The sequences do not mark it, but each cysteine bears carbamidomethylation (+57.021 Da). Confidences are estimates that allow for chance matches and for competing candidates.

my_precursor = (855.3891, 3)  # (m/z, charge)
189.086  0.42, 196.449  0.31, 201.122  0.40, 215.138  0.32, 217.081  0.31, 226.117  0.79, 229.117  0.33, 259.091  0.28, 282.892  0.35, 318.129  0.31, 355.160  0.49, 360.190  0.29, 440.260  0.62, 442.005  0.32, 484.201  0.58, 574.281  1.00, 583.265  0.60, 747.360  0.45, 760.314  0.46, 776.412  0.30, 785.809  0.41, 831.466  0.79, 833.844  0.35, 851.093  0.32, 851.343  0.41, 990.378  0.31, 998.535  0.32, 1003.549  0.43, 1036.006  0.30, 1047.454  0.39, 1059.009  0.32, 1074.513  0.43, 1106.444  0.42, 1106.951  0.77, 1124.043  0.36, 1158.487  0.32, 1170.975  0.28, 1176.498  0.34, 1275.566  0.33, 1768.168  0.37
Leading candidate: TSELVEFPQEEVEEENTPNSEK [high]
Modified residues: none
Theoretical neutral mass: 2563.1450 Da
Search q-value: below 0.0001
Protein match: Helicase like transcription factor (HLTF, A0A671VFD8)
Protein positions: 774-795
Precursor neutral mass: 2563.145 Da
Order taken from the database: T1-S2, L4-E11, E14-T17, P18-K22
Matched peaks:
189.086  0.42 b2, 196.449  0.31 ?, 201.122  0.40 ?, 215.138  0.32 ?, 217.081  0.31 ?, 226.117  0.79 ?, 229.117  0.33 ?, 259.091  0.28 ?, 282.892  0.35 ?, 318.129  0.31 b3, 355.160  0.49 ?, 360.190  0.29 ?, 440.260  0.62 ?, 442.005  0.32 ?, 484.201  0.58 ?, 574.281  1.00 y5, 583.265  0.60 ?, 747.360  0.45 ?, 760.314  0.46 ?, 776.412  0.30 ?, 785.809  0.41 ?, 831.466  0.79 ?, 833.844  0.35 ?, 851.093  0.32 ?, 851.343  0.41 ?, 990.378  0.31 ?, 998.535  0.32 ?, 1003.549  0.43 ?, 1036.006  0.30 ?, 1047.454  0.39 y9, 1059.009  0.32 ?, 1074.513  0.43 ?, 1106.444  0.42 ?, 1106.951  0.77 ?, 1124.043  0.36 ?, 1158.487  0.32 y10-H2O, 1170.975  0.28 ?, 1176.498  0.34 y10, 1275.566  0.33 y11, 1768.168  0.37 ?

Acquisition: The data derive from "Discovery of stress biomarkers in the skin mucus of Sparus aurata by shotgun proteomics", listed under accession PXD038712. Species sampled: Sparus aurata. Sample conditions: material: skin mucus; treatment: hypoxia. Digestion was done with trypsin. Spectrometer: Q Exactive.